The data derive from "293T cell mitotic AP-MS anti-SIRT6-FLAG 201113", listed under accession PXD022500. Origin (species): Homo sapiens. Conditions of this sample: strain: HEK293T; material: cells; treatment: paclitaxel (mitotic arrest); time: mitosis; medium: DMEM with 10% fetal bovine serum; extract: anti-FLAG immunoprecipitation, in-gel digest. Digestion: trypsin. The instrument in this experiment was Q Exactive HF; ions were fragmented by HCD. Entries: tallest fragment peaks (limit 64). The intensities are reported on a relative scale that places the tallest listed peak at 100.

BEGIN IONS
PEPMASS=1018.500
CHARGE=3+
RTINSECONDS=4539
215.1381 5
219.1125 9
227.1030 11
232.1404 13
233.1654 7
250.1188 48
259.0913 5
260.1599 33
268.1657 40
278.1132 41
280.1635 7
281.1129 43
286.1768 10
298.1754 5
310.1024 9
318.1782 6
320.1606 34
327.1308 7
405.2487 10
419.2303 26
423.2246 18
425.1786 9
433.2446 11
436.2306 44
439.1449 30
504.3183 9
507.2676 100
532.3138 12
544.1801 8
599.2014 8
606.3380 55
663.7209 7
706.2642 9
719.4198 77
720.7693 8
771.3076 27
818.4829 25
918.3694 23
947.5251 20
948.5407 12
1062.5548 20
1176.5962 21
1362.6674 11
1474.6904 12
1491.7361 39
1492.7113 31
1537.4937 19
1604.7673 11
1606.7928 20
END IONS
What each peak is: 232.1404 -> y2 +GR; 436.2306 -> y4 +GF; 507.2676 -> y5 +A; 606.3380 -> y6 +V; 719.4198 -> y7 +L; 818.4829 -> y8 +V; 947.5251 -> y9 +E; 1062.5548 -> y10 +D; 1176.5962 -> y11 +N; 1362.6674 -> y12 +E(cam); 1604.7673 -> y14 +IE; 215.1381 -> b2 +IT; 286.1768 -> b3 +A; 433.2446 -> b4 +F; 532.3138 -> b5 +V; 1474.6904 -> y13-17; 268.1657 -> b3-18; 405.2487 -> a4; 504.3183 -> a5; 219.1125 -> int. AF; 320.1606 -> int. TAF; 327.1308 -> int. PND; 419.2303 -> int. TAFV; 544.1801 -> int. PNDGC(cam)
Plausible peptides:
  ITAFVPNDGC(cam)LNFIEE(cam)NDEVLVAGFGR (prob. 0.80)
  ITAFVPNDGC(cam)LNFIE(cam)ENDEVLVAGFGR (prob. 0.05)
  something else (prob. 0.15)
Species: Homo sapiens
Precursor neutral mass: 3052.478 Da